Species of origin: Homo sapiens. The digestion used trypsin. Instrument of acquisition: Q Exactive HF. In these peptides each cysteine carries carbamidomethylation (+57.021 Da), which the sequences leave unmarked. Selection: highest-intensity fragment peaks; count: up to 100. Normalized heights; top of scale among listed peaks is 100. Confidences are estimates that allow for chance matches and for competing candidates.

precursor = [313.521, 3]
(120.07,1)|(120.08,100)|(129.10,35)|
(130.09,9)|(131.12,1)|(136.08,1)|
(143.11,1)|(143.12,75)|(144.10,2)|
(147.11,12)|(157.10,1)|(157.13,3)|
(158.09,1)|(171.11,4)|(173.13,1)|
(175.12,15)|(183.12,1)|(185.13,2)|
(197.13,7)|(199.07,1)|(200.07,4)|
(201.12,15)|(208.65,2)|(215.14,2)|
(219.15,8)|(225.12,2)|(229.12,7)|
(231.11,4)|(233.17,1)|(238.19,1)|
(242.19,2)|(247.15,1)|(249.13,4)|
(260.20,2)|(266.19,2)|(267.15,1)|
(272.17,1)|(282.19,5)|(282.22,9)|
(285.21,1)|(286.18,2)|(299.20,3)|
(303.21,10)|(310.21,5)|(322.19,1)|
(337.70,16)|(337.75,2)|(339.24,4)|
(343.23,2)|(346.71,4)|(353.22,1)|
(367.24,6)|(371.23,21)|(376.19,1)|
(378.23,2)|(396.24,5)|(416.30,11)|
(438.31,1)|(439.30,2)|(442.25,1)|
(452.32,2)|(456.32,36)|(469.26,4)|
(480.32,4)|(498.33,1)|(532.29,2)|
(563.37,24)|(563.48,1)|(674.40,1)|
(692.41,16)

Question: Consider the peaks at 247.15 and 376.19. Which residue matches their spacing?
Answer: A residue mass of 129.04, that of glutamate (E), matches the observed gap of 129.04.

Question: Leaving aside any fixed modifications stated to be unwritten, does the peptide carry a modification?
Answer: No, there is none to report.

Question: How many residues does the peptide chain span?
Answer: It contains 7 residues.

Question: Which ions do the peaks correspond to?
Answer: 120.08 imm F, 158.09 y1-NH3, 175.12 y1, 201.12 int VE-CO, 208.65 y3++, 219.15 a2, 229.12 int VE, 242.19 int LK, 247.15 b2, 282.19 y4++, 285.21 y2-H2O, 286.18 y2-NH3, 303.21 y2, 337.70 y5-H2O++, 346.71 y5++, 376.19 b3, 396.24 y6++, 416.30 y3, 563.37 y4, 674.40 y5-H2O, 692.41 y5

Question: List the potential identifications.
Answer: FVEFLKR (confidence 99%)